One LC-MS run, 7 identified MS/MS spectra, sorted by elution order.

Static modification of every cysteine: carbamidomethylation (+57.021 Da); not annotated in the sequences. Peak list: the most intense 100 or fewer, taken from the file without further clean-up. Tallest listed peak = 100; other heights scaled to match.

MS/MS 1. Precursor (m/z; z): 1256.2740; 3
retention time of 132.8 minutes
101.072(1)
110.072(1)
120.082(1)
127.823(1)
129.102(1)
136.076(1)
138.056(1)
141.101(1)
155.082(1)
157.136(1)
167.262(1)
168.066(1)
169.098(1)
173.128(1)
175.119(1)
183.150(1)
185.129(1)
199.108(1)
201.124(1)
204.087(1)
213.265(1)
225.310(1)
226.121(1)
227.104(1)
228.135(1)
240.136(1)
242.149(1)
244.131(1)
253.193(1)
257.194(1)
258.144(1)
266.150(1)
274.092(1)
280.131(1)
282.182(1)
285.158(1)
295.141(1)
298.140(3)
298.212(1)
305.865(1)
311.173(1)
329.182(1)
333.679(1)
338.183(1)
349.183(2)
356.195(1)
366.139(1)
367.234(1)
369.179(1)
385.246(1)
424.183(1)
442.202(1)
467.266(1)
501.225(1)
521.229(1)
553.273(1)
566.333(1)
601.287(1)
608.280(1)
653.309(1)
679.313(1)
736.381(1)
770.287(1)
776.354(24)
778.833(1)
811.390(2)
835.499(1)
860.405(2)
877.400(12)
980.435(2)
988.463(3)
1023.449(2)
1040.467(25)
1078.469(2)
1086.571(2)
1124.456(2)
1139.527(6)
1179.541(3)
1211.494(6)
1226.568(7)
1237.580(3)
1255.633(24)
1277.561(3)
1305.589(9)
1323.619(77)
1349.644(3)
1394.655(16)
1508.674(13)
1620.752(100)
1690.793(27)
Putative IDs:
#1 LALSGPAETGGEGHACPLAQGVAPEAPSVYTPASGDSSR as its M+2 isotope 0.90
Intensity explained: 81%
Bonds covered: 16 of 38
Neutral mass: 3765.800 Da (M+2 peak)
Residues the ladder does not order: L1-A2, G5-C16, P17-A19, Q20-A23, P24-E25, P32-S34, G35-D36
Fragment matches:
101.072  imm(Q)
110.072  imm(H)
136.076  imm(Y)
141.101  int PA-CO
155.082  int GP
157.136  a2
169.098  int PA
173.128  int LS-CO
175.119  y1
185.129  b2
199.108  int TP
201.124  int LS
226.121  int GPA
227.104  int PE
228.135  int GVA
240.136  int LSG-H2O
258.144  int LSG
280.131  int PAE-H2O
282.182  int PLA
285.158  int QGV
298.140  int PAE
298.212  b3
329.182  int ALSG
349.183  y3
356.195  int AQGV
367.234  b4-H2O
369.179  int APEA
385.246  b4
521.229  y5
566.333  int PLAQGV
653.309  y13-H2O++
776.354  y8
877.400  y9
988.463  y20++
1023.449  y10-NH3
1040.467  y10
1139.527  y11
1226.568  y12
1323.619  y13
1394.655  y14
1508.674  b16
1620.752  y16
1690.793  y35++

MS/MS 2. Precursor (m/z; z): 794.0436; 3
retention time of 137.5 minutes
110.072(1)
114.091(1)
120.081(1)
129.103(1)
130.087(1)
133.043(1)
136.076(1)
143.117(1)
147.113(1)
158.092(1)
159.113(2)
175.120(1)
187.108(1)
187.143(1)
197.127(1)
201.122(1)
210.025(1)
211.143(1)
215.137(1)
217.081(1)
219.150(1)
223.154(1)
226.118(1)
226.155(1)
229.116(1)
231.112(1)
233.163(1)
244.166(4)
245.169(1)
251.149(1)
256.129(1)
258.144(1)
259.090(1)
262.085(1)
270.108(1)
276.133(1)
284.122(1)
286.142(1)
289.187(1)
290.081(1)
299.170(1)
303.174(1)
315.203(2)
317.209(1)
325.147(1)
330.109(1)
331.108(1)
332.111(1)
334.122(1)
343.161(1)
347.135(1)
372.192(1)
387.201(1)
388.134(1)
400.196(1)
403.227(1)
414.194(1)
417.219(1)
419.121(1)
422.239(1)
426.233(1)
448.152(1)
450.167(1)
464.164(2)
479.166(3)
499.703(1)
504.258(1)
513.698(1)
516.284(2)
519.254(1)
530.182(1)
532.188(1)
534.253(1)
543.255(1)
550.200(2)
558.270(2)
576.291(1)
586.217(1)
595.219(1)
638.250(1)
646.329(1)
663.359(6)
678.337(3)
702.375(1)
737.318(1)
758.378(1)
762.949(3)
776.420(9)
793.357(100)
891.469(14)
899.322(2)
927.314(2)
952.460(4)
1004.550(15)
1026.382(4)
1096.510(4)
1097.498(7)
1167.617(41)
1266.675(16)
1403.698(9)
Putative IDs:
#1 SVCEEENQHVYLVEFVNQR as its M+1 isotope 0.95
Intensity explained: 38%
Bonds covered: 13 of 18
Neutral mass: 2379.109 Da (M+1 peak)
Residues the ladder does not order: S1-V2, E5-Q8, V13-E14
Fragment matches:
110.072  imm(H)
120.081  imm(F)
133.043  imm(C(cam))
136.076  imm(Y)
158.092  y1-NH3
159.113  a2
175.120  y1
187.108  b2
201.122  int VE-CO
229.116  int VE
259.090  int EE
262.085  int CE-CO
290.081  int CE
303.174  y2
347.135  b3
388.134  int EEE
400.196  y3-NH3
417.219  y3
419.121  int CEE
516.284  y4
646.329  y5-NH3
663.359  y5
702.375  y11++
891.469  y7
952.460  y15++
1004.550  y8
1167.617  y9
1266.675  y10

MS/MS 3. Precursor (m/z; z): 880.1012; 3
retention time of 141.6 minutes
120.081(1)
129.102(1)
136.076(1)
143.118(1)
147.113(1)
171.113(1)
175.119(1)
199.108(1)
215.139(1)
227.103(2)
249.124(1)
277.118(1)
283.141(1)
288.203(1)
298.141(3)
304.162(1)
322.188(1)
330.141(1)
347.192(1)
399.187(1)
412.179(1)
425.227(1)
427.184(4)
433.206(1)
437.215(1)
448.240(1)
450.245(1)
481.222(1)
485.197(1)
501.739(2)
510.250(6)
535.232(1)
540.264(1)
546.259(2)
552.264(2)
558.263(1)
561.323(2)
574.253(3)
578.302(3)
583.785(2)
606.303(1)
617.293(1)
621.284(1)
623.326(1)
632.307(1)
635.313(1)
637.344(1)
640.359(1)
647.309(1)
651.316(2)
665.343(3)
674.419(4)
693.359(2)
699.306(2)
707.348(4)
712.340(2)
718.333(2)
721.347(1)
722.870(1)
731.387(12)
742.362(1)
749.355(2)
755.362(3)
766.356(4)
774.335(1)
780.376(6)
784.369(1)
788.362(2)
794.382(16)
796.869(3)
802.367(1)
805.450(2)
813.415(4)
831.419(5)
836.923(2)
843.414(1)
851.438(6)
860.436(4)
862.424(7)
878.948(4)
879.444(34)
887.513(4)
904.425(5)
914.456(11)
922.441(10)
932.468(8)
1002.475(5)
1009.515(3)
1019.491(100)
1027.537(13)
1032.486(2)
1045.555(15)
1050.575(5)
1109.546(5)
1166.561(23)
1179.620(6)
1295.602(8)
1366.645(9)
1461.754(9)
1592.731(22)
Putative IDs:
#1 SKDQSATLTIPEAEFPQSEQQFR as its M+1 isotope 0.99
Intensity explained: 65%
Bonds covered: 17 of 22
Neutral mass: 2637.282 Da (M+1 peak)
Residues the ladder does not order: S1-S5, P11-E12
Fragment matches:
120.081  imm(F)
175.119  y1
199.108  b2-NH3
215.139  int TL
227.103  int PE
249.124  int EF-CO
277.118  int EF
298.141  int PEA
322.188  y2
427.184  int PEAE
450.245  y3
501.739  y8-NH3++
510.250  y8++
546.259  b5
574.253  int PEAEF
578.302  y4
583.785  y9++
617.293  b6
707.348  y5
718.333  b7
788.362  y13-NH3++
794.382  y6
796.869  y13++
813.415  b8-H2O
831.419  b8
904.425  y7-H2O
914.456  b9-H2O
922.441  y7
932.468  b9
1002.475  y8-NH3
1019.491  y8
1027.537  b10-H2O
1045.555  b10
1166.561  y9
1295.602  y10
1366.645  y11
1592.731  y13

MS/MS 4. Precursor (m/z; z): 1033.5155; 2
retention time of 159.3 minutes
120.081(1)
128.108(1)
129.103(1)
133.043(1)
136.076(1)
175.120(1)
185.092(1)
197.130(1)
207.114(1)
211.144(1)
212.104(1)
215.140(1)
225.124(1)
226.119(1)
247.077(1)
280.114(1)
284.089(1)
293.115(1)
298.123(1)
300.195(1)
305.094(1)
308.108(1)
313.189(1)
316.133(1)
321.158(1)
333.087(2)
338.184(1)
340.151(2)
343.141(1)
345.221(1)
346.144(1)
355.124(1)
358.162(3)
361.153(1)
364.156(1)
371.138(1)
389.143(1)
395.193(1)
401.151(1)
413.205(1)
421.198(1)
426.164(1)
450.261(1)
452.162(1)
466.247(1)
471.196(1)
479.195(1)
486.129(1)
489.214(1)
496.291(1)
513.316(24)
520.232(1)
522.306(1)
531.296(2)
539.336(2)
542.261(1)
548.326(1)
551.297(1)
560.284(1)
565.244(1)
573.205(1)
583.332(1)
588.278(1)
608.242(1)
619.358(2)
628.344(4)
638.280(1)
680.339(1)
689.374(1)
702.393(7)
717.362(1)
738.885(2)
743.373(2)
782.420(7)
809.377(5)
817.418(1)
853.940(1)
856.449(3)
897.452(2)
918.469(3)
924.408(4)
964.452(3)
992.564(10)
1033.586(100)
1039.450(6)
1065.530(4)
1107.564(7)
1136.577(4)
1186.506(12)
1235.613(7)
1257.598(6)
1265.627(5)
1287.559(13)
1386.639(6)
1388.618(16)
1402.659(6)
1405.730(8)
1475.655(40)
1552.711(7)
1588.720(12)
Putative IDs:
#1 ELDMVAGLQNHIDDPQLR as its M+2 isotope 0.99
Intensity explained: 17%
Bonds covered: 10 of 17
Neutral mass: 2065.016 Da (M+2 peak)
Residues the ladder does not order: E1-D3, M4-V5, G7-L8, N10-H11, P15-L17
Fragment matches:
175.120  y1
215.140  a2
225.124  b2-H2O
340.151  b3-H2O
346.144  int DMV
358.162  b3
471.196  b4-H2O
496.291  y4-NH3
513.316  y4
588.278  b5
628.344  y5
738.885  y13++
743.373  y6
853.940  y15++
856.449  y7
1107.564  y9
1235.613  y10
1405.730  y12

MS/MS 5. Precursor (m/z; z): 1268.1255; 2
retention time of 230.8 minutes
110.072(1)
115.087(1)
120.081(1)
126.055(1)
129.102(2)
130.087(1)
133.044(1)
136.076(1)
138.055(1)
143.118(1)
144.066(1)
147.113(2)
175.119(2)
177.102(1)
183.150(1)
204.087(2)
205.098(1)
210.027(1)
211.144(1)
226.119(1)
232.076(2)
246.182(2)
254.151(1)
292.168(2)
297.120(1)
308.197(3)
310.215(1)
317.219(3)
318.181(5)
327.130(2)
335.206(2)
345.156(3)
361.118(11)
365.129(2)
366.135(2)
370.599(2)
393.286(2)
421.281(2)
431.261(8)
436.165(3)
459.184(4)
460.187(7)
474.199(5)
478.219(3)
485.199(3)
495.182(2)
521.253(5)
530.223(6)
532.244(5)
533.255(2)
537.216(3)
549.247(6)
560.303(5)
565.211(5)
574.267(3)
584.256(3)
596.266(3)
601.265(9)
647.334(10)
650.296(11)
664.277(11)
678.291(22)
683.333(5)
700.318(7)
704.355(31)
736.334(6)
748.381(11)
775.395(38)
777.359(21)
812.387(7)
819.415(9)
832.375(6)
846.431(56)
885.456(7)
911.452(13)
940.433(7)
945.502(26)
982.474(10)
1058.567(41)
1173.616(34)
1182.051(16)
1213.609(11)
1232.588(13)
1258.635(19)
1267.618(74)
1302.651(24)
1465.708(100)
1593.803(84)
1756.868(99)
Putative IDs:
#1 GFICAEVYKYEDLVAAGSENAVK as its M+2 isotope 0.99
Intensity explained: 69%
Bonds covered: 21 of 22
Neutral mass: 2534.236 Da (M+2 peak)
Residues the ladder does not order: G1-F2
Fragment matches:
120.081  imm(F)
129.102  y1-H2O
130.087  y1-NH3
133.044  imm(C(cam))
136.076  imm(Y)
147.113  y1
177.102  a2
205.098  b2
232.076  int CA
246.182  y2
292.168  int YK
317.219  y3
318.181  b3
345.156  int ICA
361.118  int CAE
431.261  y4
460.187  int CAEV
474.199  int ICAE
478.219  b4
521.253  a5
549.247  b5
560.303  y5
647.334  y6
650.296  a6
678.291  b6
704.355  y7
775.395  y8
777.359  b7
846.431  y9
940.433  b8
945.502  y10
1058.567  y11
1173.616  y12
1302.651  y13
1465.708  y14
1593.803  y15
1756.868  y16

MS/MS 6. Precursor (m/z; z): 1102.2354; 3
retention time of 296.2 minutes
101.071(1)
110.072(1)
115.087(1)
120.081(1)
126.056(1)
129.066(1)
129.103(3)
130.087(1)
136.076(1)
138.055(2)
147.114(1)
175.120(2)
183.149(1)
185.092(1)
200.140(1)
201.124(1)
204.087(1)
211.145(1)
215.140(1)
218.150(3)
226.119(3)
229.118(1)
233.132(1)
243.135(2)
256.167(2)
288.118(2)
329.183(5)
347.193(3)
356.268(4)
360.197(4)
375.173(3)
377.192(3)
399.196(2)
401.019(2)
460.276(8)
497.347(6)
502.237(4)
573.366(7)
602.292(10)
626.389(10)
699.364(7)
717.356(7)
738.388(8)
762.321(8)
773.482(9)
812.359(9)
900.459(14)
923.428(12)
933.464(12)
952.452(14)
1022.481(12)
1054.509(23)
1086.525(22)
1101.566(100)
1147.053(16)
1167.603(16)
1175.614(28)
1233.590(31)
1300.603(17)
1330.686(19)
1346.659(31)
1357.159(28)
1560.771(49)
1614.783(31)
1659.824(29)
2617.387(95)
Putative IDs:
#1 KIAALEIDDFGDTSTLVNSHCLESLIIEAK as its M+2 isotope 0.85
Intensity explained: 40%
Bonds covered: 10 of 29
Neutral mass: 3303.684 Da (M+2 peak)
Residues the ladder does not order: K1-L5, I7-D9, F10-H20, C21-E23, S24-L25
Fragment matches:
110.072  imm(H)
120.081  imm(F)
129.103  y1-H2O
130.087  y1-NH3
147.114  y1
200.140  y2-H2O
201.124  y2-NH3
218.150  y2
256.167  int IAA
329.183  y3-H2O
347.193  y3
460.276  y4
497.347  b5
573.366  y5
626.389  b6
773.482  y7
1101.566  precursor+++
1167.603  y21++
1175.614  y10
1300.603  b24-NH3++
1357.159  b25-NH3++
1560.771  b15-NH3

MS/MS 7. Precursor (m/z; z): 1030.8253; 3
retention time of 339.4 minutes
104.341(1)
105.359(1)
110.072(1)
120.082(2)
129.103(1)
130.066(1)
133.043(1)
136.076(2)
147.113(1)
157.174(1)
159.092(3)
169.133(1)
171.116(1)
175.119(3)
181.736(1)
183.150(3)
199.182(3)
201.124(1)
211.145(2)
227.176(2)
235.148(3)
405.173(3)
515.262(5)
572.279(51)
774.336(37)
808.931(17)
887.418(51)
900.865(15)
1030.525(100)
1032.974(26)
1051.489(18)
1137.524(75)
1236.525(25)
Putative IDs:
#1 LIYSTDTEVLTDACWALSYISDGPNER as its M+1 isotope 0.90
Intensity explained: 51%
Bonds covered: 7 of 26
Neutral mass: 3089.454 Da (M+1 peak)
Residues the ladder does not order: Y3-L17, S18-Y19, S21-D22, P24-E26
Fragment matches:
133.043  imm(C(cam))
136.076  imm(Y)
159.092  imm(W)
175.119  y1
199.182  a2
201.124  int LS
227.176  b2
515.262  y4
572.279  y5
774.336  y7
887.418  y8
1137.524  y10

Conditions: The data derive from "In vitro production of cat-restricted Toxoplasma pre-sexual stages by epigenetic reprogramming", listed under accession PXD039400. The study's record names Homo sapiens and Toxoplasma gondii RH. Sample details: strain: RH AP2XII-1 mAID / AP2XI-2 mAID; material: infected human foreskin fibroblast cells; genotype: AP2XII-1 and AP2XI-2 conditional double knockdown (auxin-inducible degron); treatment: indole-3-acetic acid (AP2 depletion); time: 48 h; medium: DMEM with 10% fetal bovine serum. Protein digestion was performed with trypsin. The instrument used was Q Exactive HF.